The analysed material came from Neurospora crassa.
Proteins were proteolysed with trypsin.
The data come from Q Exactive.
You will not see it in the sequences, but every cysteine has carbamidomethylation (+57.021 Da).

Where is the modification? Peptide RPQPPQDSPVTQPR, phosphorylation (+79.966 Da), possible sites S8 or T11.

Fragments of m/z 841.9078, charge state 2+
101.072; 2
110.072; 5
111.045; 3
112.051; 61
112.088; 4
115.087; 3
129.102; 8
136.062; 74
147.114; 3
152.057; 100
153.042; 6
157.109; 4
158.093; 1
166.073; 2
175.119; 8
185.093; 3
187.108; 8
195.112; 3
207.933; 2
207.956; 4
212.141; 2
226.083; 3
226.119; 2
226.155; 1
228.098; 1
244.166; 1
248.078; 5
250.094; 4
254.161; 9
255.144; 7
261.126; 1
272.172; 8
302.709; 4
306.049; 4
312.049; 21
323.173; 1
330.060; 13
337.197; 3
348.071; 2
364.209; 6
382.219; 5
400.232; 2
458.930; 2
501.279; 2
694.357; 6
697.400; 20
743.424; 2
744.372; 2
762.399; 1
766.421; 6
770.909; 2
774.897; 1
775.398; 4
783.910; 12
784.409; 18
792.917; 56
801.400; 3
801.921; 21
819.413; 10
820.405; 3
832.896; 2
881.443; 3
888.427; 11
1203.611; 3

A modification at S8 accounts for y4 at 501.279 and y6 at 697.400, whereas one at T11 does not. The modification is located at S8, i.e. RPQPPQDS[Phospho]PVTQPR.

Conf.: almost certain, 99%
Annotation: 101.072 [imm(Q)], 112.088 [imm(R-NH3)], 157.109 [y1-H2O], 158.093 [y1-NH3], 175.119 [y1], 254.161 [b2], 255.144 [y2-NH3], 272.172 [y2], 323.173 [internal-PQP], 364.209 [b3-H2O], 382.219 [b3], 400.232 [y3], 501.279 [y4], 697.400 [y6], 766.421 [y7-H3PO4], 792.917 [p-H3PO4^2], 801.400 [b7-H2O], 819.413 [b7], 832.896 [p-H2O^2], 881.443 [y8-H3PO4], 888.427 [b8-H3PO4], 1203.611 [y11-H3PO4]